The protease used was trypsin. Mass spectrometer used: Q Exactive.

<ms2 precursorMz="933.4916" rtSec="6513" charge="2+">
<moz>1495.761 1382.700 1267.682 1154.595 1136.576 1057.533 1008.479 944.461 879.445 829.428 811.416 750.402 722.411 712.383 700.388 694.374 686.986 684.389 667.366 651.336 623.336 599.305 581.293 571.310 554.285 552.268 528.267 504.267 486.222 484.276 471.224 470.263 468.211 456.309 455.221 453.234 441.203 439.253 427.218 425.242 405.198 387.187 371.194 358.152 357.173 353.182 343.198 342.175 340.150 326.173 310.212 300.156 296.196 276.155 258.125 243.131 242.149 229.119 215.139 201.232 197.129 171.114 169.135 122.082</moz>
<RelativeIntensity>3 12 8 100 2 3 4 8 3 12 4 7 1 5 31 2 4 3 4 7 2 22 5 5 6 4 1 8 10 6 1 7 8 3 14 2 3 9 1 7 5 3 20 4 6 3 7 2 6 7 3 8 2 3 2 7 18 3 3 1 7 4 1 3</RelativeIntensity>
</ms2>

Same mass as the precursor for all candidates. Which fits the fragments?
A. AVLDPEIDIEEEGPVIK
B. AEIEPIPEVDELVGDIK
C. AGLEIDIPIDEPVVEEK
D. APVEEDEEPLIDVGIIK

Option C. b and y ions matched to peaks: 1 for A, 3 for B, 15 for C and 0 for D.

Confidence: very strong, 99%
Fragment ions: 276.155 = y2; 405.198 = y3; 504.267 = y4; 700.388 = y6; 829.428 = y7; 944.461 = y8; 1057.533 = y9; 1154.595 = y10; 1267.682 = y11; 1382.700 = y12; 242.149 = b3; 371.194 = b4; 484.276 = b5; 599.305 = b6; 712.383 = b7; 387.187 = y3-H2O; 811.416 = y7-H2O; 1136.576 = y10-H2O; 353.182 = b4-H2O; 581.293 = b6-H2O; 694.374 = b7-H2O; 343.198 = a4; 571.310 = a6; 684.389 = a7; 169.135 = internal PV-CO; 171.114 = internal GL; 197.129 = internal PV; 229.119 = internal ID; 296.196 = internal PVV; 300.156 = internal GLE; 326.173 = internal DIP; 425.242 = internal EPVV; 439.253 = internal IDIP; 552.268 = internal PIDEP; 554.285 = internal PVVEE; 651.336 = internal PIDEPV